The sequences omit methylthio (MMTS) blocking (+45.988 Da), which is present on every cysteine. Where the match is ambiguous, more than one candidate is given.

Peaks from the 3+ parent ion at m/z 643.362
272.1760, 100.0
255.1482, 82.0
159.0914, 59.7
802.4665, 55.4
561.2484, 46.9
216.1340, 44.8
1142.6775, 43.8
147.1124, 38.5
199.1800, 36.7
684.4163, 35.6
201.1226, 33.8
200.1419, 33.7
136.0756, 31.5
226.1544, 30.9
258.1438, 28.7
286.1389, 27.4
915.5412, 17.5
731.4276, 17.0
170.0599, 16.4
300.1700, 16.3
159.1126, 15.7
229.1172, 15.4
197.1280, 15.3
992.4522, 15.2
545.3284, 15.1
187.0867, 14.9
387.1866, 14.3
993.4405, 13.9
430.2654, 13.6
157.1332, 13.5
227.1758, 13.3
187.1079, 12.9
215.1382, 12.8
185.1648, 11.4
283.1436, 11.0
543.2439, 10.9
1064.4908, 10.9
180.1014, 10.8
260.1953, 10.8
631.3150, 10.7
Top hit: SKTEDPKGGIIASVGDILK
Certainty: confident, 99%
Close rivals: none close
Modified residues: none
Backbone bonds with an ion: 10 of 18
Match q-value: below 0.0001
Species: Saccharomyces cerevisiae
Residues whose order the peaks leave open: S1-K2, E4-D5, P6-K7, G8-I10, S13-V14, G15-I17
Interpreted peaks:
b3++	159.0914
y8	802.4665
b5	561.2484
b2	216.1340
y12	1142.6775
y1	147.1124
y14++	684.4163
internal-ASV	258.1438
internal-GDI	286.1389
y9	915.5412
y7	731.4276
y5	545.3284
b5-H2O	543.2439
y2	260.1953

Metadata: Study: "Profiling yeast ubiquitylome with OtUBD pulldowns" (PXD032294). Source species: Saccharomyces cerevisiae. Recorded for this sample: material: whole cell lysate, affinity pulldown eluate; medium: YPD; time: mid-exponential phase. Peptides were generated by digestion with trypsin. Instrument for these spectra: Q Exactive.